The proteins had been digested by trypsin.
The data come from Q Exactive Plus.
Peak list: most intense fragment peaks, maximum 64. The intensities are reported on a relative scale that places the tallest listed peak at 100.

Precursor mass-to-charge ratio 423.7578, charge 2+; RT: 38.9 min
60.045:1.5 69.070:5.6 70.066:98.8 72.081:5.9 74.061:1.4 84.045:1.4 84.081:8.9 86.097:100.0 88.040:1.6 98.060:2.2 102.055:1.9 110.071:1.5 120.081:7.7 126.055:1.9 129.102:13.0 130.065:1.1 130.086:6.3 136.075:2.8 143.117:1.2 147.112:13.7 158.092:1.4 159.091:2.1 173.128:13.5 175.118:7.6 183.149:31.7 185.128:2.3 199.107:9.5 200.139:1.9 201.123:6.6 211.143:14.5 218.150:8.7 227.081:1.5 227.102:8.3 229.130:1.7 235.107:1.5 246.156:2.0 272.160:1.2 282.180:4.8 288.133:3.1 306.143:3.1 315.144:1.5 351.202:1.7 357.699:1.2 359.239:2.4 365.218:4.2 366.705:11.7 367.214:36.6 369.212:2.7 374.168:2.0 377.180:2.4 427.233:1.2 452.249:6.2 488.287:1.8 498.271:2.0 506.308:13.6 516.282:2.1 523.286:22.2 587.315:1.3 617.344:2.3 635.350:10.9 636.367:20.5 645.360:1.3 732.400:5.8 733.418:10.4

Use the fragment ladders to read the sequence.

Converting the precursor at m/z 423.7578 (2+) to neutral mass gives 845.501 Da.

With water plus a proton (19.018) as the starting point, the y ladder from the C-terminus reads:
y1 147.112: +128.094 = K
y2 218.150: +71.038 = A
y3 365.218: +147.068 = F
y4 452.249: +87.031 = S
y5 523.286: +71.037 = A
y6 636.367: +113.081 = L/I
y7 733.418: +97.051 = P
Mass difference, last y ion to MH+: 113.09 = L/I

Assigned peptide IPLASFAK, theoretical mass 845.501 Da. Note that the steps do not separate L from I.

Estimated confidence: 0.99
Peaks accounted for: y1 = 147.112; y2 = 218.150; y3 = 365.218; y4 = 452.249; y5 = 523.286; y6 = 636.367; y7 = 733.418; y7(2+) = 367.214; b2 = 211.143; y1-H2O = 129.102; y1-NH3 = 130.086; y2-H2O = 200.139; y2-NH3 = 201.123; a2 = 183.149; int. LA = 185.128; int. SF = 235.107; int. LAS = 272.160; int. PLA = 282.180; int. ASF-H2O = 288.133; int. ASF = 306.143; int. PLAS = 369.212; int. ASFA = 377.180; int. PLASF = 516.282; int. PLASFA = 587.315; immonium S = 60.045; immonium P = 70.066; immonium K-NH3 = 84.081; immonium L/I = 86.097; immonium F = 120.081